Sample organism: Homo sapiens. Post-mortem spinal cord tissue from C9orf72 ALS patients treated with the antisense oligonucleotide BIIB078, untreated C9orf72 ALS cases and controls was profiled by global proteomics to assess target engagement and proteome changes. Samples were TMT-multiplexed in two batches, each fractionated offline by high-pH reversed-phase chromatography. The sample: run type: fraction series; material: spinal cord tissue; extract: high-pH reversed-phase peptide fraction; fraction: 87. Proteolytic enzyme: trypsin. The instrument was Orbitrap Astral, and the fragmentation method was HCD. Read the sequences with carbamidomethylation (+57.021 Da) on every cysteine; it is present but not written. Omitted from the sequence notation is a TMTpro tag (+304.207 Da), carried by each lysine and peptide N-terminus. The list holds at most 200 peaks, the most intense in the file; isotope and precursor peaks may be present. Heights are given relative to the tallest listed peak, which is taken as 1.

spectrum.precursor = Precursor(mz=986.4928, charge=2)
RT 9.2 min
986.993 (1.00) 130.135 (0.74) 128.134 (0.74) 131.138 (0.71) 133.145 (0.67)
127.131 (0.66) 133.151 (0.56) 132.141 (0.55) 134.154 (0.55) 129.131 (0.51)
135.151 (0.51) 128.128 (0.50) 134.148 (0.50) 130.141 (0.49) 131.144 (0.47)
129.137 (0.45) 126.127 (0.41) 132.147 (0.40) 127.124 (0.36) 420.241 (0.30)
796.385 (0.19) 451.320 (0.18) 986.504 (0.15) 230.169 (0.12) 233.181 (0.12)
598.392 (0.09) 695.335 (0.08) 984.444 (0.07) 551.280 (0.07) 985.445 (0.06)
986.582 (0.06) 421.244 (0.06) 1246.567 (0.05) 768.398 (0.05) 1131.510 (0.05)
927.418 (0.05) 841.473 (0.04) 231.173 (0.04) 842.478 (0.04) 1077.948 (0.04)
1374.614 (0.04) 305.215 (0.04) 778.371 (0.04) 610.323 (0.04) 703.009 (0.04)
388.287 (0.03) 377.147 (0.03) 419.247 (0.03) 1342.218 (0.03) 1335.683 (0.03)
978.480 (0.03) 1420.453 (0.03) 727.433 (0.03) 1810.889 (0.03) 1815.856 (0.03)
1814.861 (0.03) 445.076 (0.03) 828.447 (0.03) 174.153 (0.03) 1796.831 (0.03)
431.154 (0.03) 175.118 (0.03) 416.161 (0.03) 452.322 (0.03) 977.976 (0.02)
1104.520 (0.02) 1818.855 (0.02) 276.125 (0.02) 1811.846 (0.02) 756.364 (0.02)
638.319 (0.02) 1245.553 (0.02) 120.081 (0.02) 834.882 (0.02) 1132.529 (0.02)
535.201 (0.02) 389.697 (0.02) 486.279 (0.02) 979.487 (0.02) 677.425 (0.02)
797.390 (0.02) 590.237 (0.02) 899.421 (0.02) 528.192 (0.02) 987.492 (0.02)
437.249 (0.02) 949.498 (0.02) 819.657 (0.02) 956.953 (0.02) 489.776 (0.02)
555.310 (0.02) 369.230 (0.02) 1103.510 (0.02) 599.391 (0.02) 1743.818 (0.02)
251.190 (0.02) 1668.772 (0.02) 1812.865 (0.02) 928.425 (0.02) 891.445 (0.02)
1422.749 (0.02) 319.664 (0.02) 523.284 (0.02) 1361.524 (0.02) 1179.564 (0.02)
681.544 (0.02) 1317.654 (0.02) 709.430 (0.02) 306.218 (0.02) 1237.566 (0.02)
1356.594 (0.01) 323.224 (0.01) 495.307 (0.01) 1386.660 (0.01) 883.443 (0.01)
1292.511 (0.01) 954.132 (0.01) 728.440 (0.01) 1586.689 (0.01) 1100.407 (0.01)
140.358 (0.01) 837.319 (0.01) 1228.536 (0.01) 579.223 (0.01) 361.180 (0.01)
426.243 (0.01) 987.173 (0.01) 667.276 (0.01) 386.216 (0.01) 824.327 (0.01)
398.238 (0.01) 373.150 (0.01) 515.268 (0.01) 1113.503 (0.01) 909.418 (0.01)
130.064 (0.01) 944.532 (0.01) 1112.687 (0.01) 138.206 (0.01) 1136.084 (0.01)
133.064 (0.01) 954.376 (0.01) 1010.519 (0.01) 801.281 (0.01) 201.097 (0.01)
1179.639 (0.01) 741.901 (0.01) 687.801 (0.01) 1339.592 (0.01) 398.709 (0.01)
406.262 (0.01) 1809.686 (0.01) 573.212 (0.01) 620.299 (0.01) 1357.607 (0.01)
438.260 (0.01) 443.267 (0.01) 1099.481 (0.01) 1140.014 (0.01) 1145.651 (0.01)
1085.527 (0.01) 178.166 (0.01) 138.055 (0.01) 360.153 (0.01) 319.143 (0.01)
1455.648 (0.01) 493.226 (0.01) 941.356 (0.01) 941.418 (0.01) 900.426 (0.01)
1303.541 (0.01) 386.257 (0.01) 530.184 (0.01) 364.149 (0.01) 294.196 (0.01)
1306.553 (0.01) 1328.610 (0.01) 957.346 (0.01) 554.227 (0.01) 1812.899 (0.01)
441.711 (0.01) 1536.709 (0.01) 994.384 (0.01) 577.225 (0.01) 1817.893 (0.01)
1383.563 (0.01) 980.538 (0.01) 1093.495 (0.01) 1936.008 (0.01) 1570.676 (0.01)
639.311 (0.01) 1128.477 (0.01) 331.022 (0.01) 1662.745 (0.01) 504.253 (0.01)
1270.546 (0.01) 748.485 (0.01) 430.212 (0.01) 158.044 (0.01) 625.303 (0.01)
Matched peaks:
451.320 y1+
598.392 y2+
727.433 y3+
841.473 y4+
523.284 y6++
420.241 b1+
551.280 b2+
638.319 b3+
695.335 b4+
796.385 b5+
927.418 b6+
984.444 b7+
1131.510 b8+
1245.553 b9+
1374.614 b10+
1317.654 y9-NH3+
620.299 b3-H2O+
778.371 b5-H2O+
909.418 b6-H2O+
1113.503 b8-H2O+
1228.536 b9-NH3+
1356.594 b10-H2O+
610.323 a3+
1103.510 a8+
977.976 precursor-NH3++
377.147 internal MSGT
120.081 Imm-F
305.215 whole tag
126.127 reporter ion
127.124 reporter ion
127.131 reporter ion
128.128 reporter ion
128.134 reporter ion
129.131 reporter ion
129.137 reporter ion
130.135 reporter ion
130.141 reporter ion
131.138 reporter ion
131.144 reporter ion
132.141 reporter ion
132.147 reporter ion
133.145 reporter ion
133.151 reporter ion
134.148 reporter ion
134.154 reporter ion
135.151 reporter ion
306.218 whole tag isotope
421.244 b1+ isotope
452.322 y1+ isotope
599.391 y2+ isotope
728.440 y3+ isotope
797.390 b5+ isotope
842.478 y4+ isotope
928.425 b6+ isotope
978.480 precursor-NH3++ isotope
985.445 b7+ isotope
1357.607 b10-H2O+ isotope
What it could be:
1. DMSGTMGFNEFK | 99%
Mods: only the fixed ones
Elemental formula: C74[13C]14H136N16[15N]4O26S2
Error: -0.8 ppm
Explained intensity: 76%
Backbone bonds with an ion: 11 of 11
From protein: Sorcin (SRI, P30626)
Protein positions: 85-96
Organism: Homo sapiens
Measured neutral mass: 1970.971 Da
Order not fixed by the main ion series: none